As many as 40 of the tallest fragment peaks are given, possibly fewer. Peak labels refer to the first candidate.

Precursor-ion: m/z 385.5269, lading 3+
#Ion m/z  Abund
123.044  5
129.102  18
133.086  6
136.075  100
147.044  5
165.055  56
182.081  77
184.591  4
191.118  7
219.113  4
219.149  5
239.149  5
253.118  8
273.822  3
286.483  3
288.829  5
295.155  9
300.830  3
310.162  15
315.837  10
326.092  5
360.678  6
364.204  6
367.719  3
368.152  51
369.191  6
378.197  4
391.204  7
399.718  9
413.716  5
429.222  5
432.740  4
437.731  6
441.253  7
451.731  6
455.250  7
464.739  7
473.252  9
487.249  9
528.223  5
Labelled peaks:
m/z 182.081: y_1+ +Y
m/z 253.118: y_2+ +A
m/z 528.223: b_4+
m/z 378.197: b_6++ +KV
m/z 451.731: b_7++ +F
m/z 487.249: b_8++ +A
m/z 369.191: b_6-H2O++
m/z 191.118: internal-FA-CO
m/z 219.113: internal-FA
m/z 136.075: imm(Y)
Proposed peptide: KM(+15.99)HDKVFAY [very strong]
Modifications: oxidation on M2
Formula: C53H79N13O14S
Calculated mass: 1153.5590 Da
Error: -0.1 ppm
Intensity explained: 44%
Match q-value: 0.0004
Protein match: Low density lipoprotein receptor adapter protein 1 (LDLRAP1, Q5SW96)
Residues: 123-131
Neutral mass: 1153.559 Da
Residues whose order the peaks leave open: K1-D4, K5-V6

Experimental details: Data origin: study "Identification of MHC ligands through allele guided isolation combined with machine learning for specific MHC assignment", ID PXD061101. Sampled organism(s): Homo sapiens. The sample: strain: LP-1; material: cell line MHC class I immunopeptides; extract: 50% acetonitrile C18 elution. Prep note: protease digestion skipped. The spectra come from Q Exactive, and fragmentation was by HCD.